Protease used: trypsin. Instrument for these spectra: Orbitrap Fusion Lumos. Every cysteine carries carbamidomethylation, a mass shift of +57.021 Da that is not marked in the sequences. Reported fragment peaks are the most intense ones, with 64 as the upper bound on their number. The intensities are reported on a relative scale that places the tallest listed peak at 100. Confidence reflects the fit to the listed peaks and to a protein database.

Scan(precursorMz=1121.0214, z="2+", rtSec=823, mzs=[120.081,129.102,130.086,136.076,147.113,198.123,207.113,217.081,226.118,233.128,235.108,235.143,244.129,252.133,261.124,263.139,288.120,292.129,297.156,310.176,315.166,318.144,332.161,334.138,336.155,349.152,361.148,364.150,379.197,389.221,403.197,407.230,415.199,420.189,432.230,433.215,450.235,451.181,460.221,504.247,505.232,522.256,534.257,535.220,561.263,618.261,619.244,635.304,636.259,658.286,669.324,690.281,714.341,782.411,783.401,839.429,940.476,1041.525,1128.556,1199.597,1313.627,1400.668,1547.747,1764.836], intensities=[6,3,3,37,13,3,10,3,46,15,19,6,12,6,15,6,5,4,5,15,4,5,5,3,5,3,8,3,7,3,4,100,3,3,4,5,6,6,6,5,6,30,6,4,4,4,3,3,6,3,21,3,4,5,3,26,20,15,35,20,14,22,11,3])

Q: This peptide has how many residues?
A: The peptide has 21 residues.

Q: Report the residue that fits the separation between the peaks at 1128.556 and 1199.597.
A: The separation is 71.041, consistent with alanine (A) at residue mass 71.037.

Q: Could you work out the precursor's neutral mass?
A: 2240.028 Da, which is the difference m/z − 1.00728 multiplied by 2.

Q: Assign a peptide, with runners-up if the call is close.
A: GSVYATDFSNASTTGLFDPYK
Confidence: high, 95%
Not ruled out: GSVAYTDFSNASTTGLFDPYK (very low, 5%)
Two adjacent residues could be the other way round.

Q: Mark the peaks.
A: 407.230 is y3, 226.118 is b3-H2O, 136.076 is imm. Y, 1128.556 is y10, 522.256 is y4, 839.429 is y7, 1400.668 is y13, 669.324 is y5, 940.476 is y8, 1199.597 is y11, 235.108 is internal YA, 1041.525 is y9, 310.176 is y2, 261.124 is internal PY, 233.128 is internal PY-CO, 1313.627 is y12, 147.113 is y1, 244.129 is b3, 1547.747 is y14, 207.113 is internal YA-CO, 451.181 is internal YATD, 120.081 is imm. F, 263.139 is internal VY, 235.143 is internal VY-CO, 460.221 is b5-H2O, 505.232 is y4-NH3, 504.247 is y4-H2O, 782.411 is y6, 318.144 is internal YAT-H2O, 336.155 is internal YAT, 288.120 is internal ATD, 561.263 is b6-H2O, 389.221 is y3-H2O, 130.086 is y1-NH3, 420.189 is internal FSNA, 217.081 is internal TD, 364.150 is internal TDF, 349.152 is internal FSN, 129.102 is y1-H2O

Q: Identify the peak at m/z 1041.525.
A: For m/z 1041.525, the assignment is y9: the last 9 residues (TTGLFDPYK), charge 1+.

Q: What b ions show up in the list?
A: b3.